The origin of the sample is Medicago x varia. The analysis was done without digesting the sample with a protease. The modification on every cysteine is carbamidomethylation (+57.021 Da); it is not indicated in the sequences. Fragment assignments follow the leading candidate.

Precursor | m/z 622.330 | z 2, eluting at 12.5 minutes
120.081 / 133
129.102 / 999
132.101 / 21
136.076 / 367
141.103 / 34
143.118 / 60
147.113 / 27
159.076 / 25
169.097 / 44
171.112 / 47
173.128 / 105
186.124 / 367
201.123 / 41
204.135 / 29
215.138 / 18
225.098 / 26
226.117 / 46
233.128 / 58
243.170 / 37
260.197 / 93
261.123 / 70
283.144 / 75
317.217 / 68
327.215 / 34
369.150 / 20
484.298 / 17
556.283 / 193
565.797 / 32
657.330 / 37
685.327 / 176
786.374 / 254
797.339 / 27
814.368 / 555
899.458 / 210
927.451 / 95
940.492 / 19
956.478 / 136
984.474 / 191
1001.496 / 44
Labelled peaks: 132.101: y1 +L, 260.197: y2 +K, 317.217: y3 +G, 171.112: b2 +AV, 327.215: b3 +R, 556.283: b5 +ND, 685.327: b6 +E, 814.368: b7 +E, 927.451: b8 +L, 984.474: b9 +G, 243.170: y2-NH3, 797.339: b7-NH3, 143.118: a2, 657.330: a6, 786.374: a7, 899.458: a8, 956.478: a9, 186.124: internal GK
Matches:
- AVRNDEELGKL (0.90)
Chemical formula: C52H90N16O19
Matched intensity: 54%
Neutral mass: 1242.645 Da